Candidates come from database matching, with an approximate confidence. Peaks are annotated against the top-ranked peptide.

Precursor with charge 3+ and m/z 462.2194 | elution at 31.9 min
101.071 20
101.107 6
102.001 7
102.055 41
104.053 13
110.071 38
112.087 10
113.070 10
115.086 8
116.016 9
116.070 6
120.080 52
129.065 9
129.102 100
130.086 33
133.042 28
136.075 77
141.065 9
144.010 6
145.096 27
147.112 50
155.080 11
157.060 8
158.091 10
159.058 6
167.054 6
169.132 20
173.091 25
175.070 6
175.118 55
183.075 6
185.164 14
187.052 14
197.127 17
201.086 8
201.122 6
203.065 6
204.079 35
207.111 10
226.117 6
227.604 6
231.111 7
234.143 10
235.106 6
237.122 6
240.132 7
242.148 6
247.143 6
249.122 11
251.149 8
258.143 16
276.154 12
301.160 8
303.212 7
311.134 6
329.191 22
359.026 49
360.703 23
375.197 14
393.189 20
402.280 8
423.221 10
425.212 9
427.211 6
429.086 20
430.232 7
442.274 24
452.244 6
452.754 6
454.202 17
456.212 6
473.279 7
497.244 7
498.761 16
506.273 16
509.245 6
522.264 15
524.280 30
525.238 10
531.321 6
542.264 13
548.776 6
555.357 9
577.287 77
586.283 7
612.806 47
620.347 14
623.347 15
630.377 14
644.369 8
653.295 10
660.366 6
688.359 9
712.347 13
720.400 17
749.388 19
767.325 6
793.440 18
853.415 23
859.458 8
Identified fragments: 175.118 (y1 +R); 375.197 (y3 +AE); 522.264 (y4 +F); 853.415 (y7 +PAY); 427.211 (y7^2); 548.776 (y9^2 +SR); 577.287 (y10^2 +G); 612.806 (y11^2 +A); 158.091 (y1-17); 133.042 (a1); 204.079 (a2); 456.212 (precursor-18^3); 301.160 (internal GSR); 102.055 (E immonium); 112.087 (R-17 immonium); 120.080 (F immonium); 136.075 (Y immonium)
Call: C[+57.0215]AGSRPAYFAER
Reliability: 99%
Modified residues: carbamidomethylation on C1 | Molecular formula: C59H89N19O18S | Mass error: +0.7 ppm | Share of listed intensity explained: 31% | Bond coverage: 7 of 11 | Neutral mass: 1383.636 Da | Residues the ladder does not order: S4-R5, P6-Y8, A10-E11
Probable co-eluting peptide: EFLHAQEEVKR, 3+, precursor 462.58. Ions: 303.212 (y2); 402.280 (y3); 531.321 (y4); 660.366 (y5); 859.458 (y7)

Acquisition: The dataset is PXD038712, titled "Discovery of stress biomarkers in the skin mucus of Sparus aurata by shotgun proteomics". The sample is from Sparus aurata. Recorded for this sample: material: skin mucus; treatment: hypoxia. Proteins were cut into peptides with trypsin. The data come from Q Exactive.